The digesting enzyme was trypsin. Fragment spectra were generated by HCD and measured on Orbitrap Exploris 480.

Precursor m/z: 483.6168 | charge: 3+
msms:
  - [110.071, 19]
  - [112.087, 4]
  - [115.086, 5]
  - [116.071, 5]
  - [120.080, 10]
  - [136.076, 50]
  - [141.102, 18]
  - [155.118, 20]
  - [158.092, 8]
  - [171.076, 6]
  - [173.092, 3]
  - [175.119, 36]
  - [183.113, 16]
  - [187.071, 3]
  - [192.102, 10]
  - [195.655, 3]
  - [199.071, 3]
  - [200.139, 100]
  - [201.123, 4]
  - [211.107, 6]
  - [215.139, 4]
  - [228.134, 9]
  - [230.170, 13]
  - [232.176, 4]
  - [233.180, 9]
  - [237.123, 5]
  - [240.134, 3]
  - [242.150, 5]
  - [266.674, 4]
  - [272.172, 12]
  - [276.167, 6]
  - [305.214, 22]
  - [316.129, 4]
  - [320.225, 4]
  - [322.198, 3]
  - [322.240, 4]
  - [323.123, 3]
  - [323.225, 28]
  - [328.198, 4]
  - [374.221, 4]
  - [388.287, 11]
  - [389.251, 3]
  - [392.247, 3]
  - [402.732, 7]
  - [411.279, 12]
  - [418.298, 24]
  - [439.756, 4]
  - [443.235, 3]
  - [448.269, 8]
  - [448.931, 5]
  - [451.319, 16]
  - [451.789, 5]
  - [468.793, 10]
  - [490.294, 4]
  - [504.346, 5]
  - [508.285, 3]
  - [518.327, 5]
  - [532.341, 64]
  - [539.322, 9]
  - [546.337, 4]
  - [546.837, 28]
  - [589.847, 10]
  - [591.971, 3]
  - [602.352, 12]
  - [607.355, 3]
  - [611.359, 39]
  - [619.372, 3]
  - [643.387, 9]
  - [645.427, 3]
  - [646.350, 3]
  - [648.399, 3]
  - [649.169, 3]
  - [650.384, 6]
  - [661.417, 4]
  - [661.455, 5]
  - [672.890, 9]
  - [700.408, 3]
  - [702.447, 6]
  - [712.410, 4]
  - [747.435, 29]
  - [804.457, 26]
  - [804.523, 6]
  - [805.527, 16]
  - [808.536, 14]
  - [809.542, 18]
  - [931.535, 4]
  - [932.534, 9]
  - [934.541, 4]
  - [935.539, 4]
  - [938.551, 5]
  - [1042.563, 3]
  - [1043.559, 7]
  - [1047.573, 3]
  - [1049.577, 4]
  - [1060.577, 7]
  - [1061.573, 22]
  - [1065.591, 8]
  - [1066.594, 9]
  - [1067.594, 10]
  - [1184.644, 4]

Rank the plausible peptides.
NIEGVDK[+304.2071]LTR
Match confidence: 0.99

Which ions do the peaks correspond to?
a2 = 200.139 | y8++ = 611.359 | y1 = 175.119 | y7++ = 546.837 | intact tag = 305.214 | y4++ = 411.279 | y8-H2O++ = 602.352 | y5++ = 468.793 | b2 = 228.134 | y1-NH3 = 158.092 | b7-NH3 = 1043.559 | y4-NH3 = 804.523 | y2 = 276.167 | b2-NH3 = 211.107 | y6++ = 518.327 | imm. R-NH3 = 112.087 | int(DK[+304.2071]L) = 661.417 | y3 = 389.251